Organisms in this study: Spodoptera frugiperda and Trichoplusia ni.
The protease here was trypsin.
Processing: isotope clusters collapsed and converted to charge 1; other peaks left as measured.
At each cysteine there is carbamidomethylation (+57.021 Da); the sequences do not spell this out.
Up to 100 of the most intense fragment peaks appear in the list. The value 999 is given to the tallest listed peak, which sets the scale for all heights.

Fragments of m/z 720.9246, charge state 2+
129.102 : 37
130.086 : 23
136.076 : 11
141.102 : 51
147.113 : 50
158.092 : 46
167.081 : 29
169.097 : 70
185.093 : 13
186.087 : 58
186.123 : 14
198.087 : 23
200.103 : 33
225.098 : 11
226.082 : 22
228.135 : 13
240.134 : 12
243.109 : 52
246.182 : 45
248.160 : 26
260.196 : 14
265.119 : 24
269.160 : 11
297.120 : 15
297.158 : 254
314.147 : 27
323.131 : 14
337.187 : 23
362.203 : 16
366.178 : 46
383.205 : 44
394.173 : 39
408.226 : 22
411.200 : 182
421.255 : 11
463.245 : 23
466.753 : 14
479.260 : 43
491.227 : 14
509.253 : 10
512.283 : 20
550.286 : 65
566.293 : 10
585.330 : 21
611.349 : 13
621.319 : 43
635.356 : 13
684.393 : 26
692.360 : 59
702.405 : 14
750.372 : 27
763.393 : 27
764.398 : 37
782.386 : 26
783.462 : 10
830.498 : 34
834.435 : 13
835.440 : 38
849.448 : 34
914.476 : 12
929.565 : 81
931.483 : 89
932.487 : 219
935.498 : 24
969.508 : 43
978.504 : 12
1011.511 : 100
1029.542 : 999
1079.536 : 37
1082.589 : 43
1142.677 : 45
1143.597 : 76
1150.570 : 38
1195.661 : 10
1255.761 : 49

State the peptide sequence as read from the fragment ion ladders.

With m/z 720.9246 and charge 2+, the precursor has a neutral mass of 1439.835 Da.

y fragments, read from the C-terminus, starting with one water and one proton (19.018):
y1 147.113: +128.095 = K
y2 246.182: +99.069 = V
y(n) 702.405: +456.223 = a gap, left open
y(n) 830.498: +128.093 = K
y(n) 929.565: +99.067 = V
y(n) 1142.677: +213.112 = a gap (could be G + R, or N + V, in either order)
y(n) 1255.761: +113.084 = L/I
From the last y ion to the intact peptide (MH+): 185.08 = a gap (could be A + N, or G + Q, in either order)

b series read N-terminus first; origin at a proton (1.007):
b2 186.087: +185.080 = a gap (could be A + N, or G + Q, in either order)
b(n) 512.283: +326.196 = a gap, left open
b(n) 611.349: +99.066 = V
b(n) 969.508: +358.159 = a gap, left open
b(n) 1082.589: +113.081 = L/I
b(n) 1195.661: +113.072 = L/I
What is left from the last b ion to MH+ less water: 227.17 = a gap (could be K + V, in either order)

Across the two ladders, b 969.508 to the complement of y 702.405: 230.06 = possibly D + D

These steps get as far as <gap 185.080>L<gap 213.112>VK<gap 230.06>LLVK, leaving the gaps open. L is written for L/I.

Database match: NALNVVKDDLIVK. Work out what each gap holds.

NA accounts for the 185.080 gap (calc. 185.080).
NV accounts for the 213.112 gap (calc. 213.111).
DD accounts for the 230.06 gap (calc. 230.054).
Calculated mass 1439.835 Da; observed 1439.835 Da.

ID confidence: almost certain
Peak labels: [(129.10, "y1-H2O"), (130.09, "y1-NH3"), (147.11, "y1"), (158.09, "a2"), (186.09, "b2"), (246.18, "y2"), (512.28, "b5"), (611.35, "b6"), (684.39, "y6-H2O"), (702.41, "y6"), (830.50, "y7"), (929.57, "y8"), (969.51, "b9"), (1082.59, "b10"), (1142.68, "y10"), (1195.66, "b11"), (1255.76, "y11")]